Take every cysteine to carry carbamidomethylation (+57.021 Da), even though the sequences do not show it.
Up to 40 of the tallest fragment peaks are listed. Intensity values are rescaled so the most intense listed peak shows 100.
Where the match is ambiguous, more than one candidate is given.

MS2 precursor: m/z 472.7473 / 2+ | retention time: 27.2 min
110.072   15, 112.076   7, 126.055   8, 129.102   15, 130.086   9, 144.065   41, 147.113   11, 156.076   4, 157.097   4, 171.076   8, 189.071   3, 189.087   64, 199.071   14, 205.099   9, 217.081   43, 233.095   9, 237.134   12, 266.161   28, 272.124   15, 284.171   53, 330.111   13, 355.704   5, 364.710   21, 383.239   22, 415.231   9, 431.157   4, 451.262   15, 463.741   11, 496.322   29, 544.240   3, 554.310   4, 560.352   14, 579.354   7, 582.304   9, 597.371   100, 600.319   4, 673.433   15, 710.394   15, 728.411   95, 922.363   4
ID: DTMTLVHK
ID confidence: 0.99
Formula: C40H69N11O13S | Monoisotopic mass: 943.4797 Da | Precursor error: +0.4 ppm | Matched intensity: 82% | Bonds covered: 7 of 7 | Measured neutral mass: 943.480 Da | Order not shown by the fragments: none
Fragment assignments:
110.072   15 = immonium H, 112.076   7 = ?, 126.055   8 = ?, 129.102   15 = y1-18, 130.086   9 = y1-17, 144.065   41 = ?, 147.113   11 = y1, 156.076   4 = ?, 157.097   4 = ?, 171.076   8 = ?, 189.071   3 = ?, 189.087   64 = a2, 199.071   14 = b2-18, 205.099   9 = int TM-28, 217.081   43 = b2, 233.095   9 = int TM, 237.134   12 = int VH, 266.161   28 = y2-18, 272.124   15 = ?, 284.171   53 = y2, 330.111   13 = b3-18, 355.704   5 = y6-18^2, 364.710   21 = y6^2, 383.239   22 = y3, 415.231   9 = y7^2, 431.157   4 = b4-18, 451.262   15 = int TLVH, 463.741   11 = p-18^2, 496.322   29 = y4, 544.240   3 = b5-18, 554.310   4 = ?, 560.352   14 = ?, 579.354   7 = y5-18, 582.304   9 = ?, 597.371   100 = y5, 600.319   4 = ?, 673.433   15 = ?, 710.394   15 = y6-18, 728.411   95 = y6, 922.363   4 = ?

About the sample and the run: The sample is from Homo sapiens. Spectra were acquired by HCD fragmentation.